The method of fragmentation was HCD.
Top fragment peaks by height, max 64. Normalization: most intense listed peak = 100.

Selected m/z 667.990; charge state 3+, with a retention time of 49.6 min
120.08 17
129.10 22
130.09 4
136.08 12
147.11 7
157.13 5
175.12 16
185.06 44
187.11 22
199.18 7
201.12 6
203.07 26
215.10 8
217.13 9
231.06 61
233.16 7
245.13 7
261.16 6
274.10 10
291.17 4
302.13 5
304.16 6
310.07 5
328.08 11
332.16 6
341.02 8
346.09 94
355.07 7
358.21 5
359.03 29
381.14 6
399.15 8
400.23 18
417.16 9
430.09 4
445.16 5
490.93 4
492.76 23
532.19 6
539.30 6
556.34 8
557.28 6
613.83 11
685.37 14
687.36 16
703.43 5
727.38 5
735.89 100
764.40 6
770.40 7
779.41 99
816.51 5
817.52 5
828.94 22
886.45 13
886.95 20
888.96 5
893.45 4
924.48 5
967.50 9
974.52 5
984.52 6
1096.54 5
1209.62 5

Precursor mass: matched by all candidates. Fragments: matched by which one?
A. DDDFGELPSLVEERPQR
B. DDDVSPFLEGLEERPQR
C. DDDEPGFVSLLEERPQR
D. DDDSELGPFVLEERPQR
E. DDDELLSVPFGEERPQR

Option: B; peptide: DDDVSPFLEGLEERPQR. Ion matches (b and y): 8 for A, 16 for B, 8 for C, 8 for D and 8 for E.

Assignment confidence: confident
Fragment annotation:
175.12,y1
400.23,y3
685.37,y5
984.52,y8
492.76,y8++
557.28,y9++
613.83,y10++
687.36,y11++
735.89,y12++
779.41,y13++
828.94,y14++
886.45,y15++
231.06,b2
346.09,b3
445.16,b4
532.19,b5
539.30,y4-NH3
967.50,y8-NH3
1096.54,y9-NH3
1209.62,y10-NH3
727.38,y12-NH3++
770.40,y13-H2O++
328.08,b3-H2O
203.07,a2
417.16,a4
187.11,internal VS
215.10,internal DV
217.13,internal PF-CO
233.16,internal FL-CO
245.13,internal PF
261.16,internal FL
302.13,internal DVS
332.16,internal SPF
358.21,internal PFL
120.08,imm. F
886.95,y15++ 13C